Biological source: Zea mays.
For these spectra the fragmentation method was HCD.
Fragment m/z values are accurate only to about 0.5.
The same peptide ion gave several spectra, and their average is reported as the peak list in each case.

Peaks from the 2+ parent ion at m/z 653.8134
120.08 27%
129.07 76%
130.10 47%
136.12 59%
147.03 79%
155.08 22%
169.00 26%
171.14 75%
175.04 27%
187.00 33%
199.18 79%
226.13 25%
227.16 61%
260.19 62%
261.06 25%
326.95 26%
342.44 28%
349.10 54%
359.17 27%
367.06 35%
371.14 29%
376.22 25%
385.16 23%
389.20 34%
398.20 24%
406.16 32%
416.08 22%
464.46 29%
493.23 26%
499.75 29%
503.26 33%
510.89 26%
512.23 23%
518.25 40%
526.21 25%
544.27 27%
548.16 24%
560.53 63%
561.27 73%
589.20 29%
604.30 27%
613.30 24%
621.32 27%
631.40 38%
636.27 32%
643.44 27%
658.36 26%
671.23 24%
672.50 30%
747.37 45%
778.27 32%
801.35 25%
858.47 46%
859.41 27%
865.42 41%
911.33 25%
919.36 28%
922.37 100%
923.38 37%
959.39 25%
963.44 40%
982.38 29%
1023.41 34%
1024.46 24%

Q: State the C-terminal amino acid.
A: K, that is, lysine.

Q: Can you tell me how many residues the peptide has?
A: Residue count: 12.

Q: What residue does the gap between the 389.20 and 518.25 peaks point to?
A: The interval measures 129.05 and matches glutamate (E), residue mass 129.04.

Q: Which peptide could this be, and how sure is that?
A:
- EGPTGSM(ox)IEEIK, almost certain

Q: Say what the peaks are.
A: y1-H2O at 129.07, y1 at 147.03, b2-H2O at 169.00, b2 at 187.00, y2 at 260.19, b4-H2O at 367.06, b4 at 385.16, y3 at 389.20, y9++ at 512.23, y4 at 518.25, y10++ at 561.27, y11++ at 589.20, y5-H2O at 613.30, y5 at 631.40, y6 at 778.27, y7 at 865.42, y8 at 922.37, y8 isotope at 923.38, y9 at 1023.41, y9 isotope at 1024.46

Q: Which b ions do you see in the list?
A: b2 and b4.